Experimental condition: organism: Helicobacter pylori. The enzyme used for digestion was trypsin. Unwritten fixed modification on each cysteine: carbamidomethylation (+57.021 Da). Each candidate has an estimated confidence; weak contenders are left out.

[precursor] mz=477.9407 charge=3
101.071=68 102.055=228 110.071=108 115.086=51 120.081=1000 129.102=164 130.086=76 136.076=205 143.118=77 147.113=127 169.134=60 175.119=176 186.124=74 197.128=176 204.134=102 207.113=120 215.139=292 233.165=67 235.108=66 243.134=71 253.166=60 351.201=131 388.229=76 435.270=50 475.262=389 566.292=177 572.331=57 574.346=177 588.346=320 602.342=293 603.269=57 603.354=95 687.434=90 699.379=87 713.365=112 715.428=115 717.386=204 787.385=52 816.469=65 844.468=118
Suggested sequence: LRQGFLELSNVR
Conf.: 99%
Mods: none
Calculated monoisotopic mass: 1430.7994 Da
Mass error: +0.6 ppm
Explained intensity: 63%
Observed mass: 1430.800 Da
Fragment matches: 175.119 y1 +R, 388.229 y3 +NV, 475.262 y4 +S, 588.346 y5 +L, 717.386 y6 +E, 602.342 b5, 715.428 b6 +L, 844.468 b7 +E, 699.379 y6-H2O, 253.166 b2-NH3, 574.346 a5, 687.434 a6, 816.469 a7, 215.139 int. LE-CO, 243.134 int. LE, 101.071 immonium Q, 102.055 immonium E, 120.081 immonium F